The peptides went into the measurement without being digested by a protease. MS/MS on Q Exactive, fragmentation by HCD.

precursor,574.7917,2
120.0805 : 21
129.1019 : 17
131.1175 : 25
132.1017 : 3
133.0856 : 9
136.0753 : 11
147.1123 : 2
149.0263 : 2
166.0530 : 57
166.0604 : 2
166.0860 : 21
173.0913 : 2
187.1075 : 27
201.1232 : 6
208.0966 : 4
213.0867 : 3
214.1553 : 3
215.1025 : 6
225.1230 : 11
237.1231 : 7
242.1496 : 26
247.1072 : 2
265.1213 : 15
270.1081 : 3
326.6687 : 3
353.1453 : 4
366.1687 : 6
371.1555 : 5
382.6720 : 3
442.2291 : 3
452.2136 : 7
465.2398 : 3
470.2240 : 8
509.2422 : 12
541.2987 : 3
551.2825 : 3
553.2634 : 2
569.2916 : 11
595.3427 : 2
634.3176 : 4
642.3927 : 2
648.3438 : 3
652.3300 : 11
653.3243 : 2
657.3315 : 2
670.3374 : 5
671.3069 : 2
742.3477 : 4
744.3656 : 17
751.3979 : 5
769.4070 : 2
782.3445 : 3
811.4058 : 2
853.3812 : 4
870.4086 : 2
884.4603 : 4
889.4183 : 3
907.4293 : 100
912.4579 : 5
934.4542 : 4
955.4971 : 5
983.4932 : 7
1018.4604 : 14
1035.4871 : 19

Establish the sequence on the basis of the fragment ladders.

The precursor's neutral mass is 1147.569 Da, given m/z 574.7917 and charge 2+.

y-ion series, C-terminus onward, starting at 19.018 (water plus a proton):
y1 166.0860: +147.0682 = F
y2 237.1231: +71.0371 = A
y? 657.3315: +420.2084 = a stretch that the mass alone does not identify
y? 744.3656: +87.0341 = S
y? 907.4293: +163.0637 = Y
y? 1035.4871: +128.0578 = Q
Last y -> MH+ (whole peptide): 113.09 = L/I

b series (read from the N-terminus; start 1.007, a proton):
b2 242.1496: +241.1423 = a gap consistent with L/I + Q
b? 648.3438: +406.1942 = a stretch that the mass alone does not identify
b? 811.4058: +163.0620 = Y
b? 912.4579: +101.0521 = T
b? 983.4932: +71.0353 = A
From the final b ion to the full peptide (MH+, water subtracted): 147.07 = F

Across the two ladders, b 648.3438 to the complement of y 657.3315: 156.09 = R

IQYSRYTAF is the matched peptide, and its calculated mass is 1147.566 Da. The masses do not tell L from I, so that choice is not read from the ladders.

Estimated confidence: confident, 99%
Fragment assignments:
m/z 166.0860: y1
m/z 237.1231: y2
m/z 657.3315: y5
m/z 744.3656: y6
m/z 907.4293: y7
m/z 1035.4871: y8
m/z 242.1496: b2
m/z 648.3438: b5
m/z 811.4058: b6
m/z 912.4579: b7
m/z 983.4932: b8
m/z 889.4183: y7-H2O
m/z 1018.4604: y8-NH3
m/z 509.2422: y8-H2O(2+)
m/z 225.1230: b2-NH3
m/z 214.1553: a2
m/z 884.4603: a7
m/z 955.4971: a8
m/z 173.0913: internal-TA
m/z 120.0805: Imm-F
m/z 136.0753: Imm-Y